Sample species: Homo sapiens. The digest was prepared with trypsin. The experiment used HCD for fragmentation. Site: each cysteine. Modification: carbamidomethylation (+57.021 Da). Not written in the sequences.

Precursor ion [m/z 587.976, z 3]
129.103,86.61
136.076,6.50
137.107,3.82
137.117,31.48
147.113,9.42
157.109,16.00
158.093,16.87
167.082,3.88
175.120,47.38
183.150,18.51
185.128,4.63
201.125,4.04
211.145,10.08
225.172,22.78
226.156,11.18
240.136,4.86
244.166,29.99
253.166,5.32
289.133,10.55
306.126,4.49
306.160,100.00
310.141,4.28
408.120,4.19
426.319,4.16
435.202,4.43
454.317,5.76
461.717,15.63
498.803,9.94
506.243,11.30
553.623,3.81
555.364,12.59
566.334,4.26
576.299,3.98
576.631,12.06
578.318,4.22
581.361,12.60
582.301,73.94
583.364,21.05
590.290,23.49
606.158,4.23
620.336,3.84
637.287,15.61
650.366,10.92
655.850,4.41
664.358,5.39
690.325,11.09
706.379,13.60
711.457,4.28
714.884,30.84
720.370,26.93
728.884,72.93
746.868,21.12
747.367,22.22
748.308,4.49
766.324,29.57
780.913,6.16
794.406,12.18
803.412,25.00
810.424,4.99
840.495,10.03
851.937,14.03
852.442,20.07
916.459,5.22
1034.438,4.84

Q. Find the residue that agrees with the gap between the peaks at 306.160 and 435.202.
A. That is a gap of 129.042, so it matches glutamate (E) (residue mass 129.043).

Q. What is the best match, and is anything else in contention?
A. RLLAEKEREMAEMR - confident, 99%

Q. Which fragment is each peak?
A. 175.120 [y1], 306.160 [y2], 435.202 [y3], 506.243 [y4], 637.287 [y5], 766.324 [y6], 461.717 [y7++], 590.290 [y9++], 690.325 [y11++], 746.868 [y12++], 803.412 [y13++], 454.317 [b4], 583.364 [b5], 711.457 [b6], 840.495 [b7], 498.803 [b8++], 664.358 [b11++], 728.884 [b12++], 794.406 [b13++], 157.109 [y1-H2O], 158.093 [y1-NH3], 289.133 [y2-NH3], 310.141 [y5-H2O++], 748.308 [y6-H2O], 1034.438 [y8-NH3], 253.166 [b2-NH3], 566.334 [b5-NH3], 620.336 [b10-NH3++], 655.850 [b11-NH3++], 720.370 [b12-NH3++], 426.319 [a4], 555.364 [a5], 582.301 [parent-NH3+++], 185.128 [LA internal], 747.367 [y12++ isotope]

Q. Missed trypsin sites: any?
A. Missed cleavage count: 3; located after R1, K6 and R8.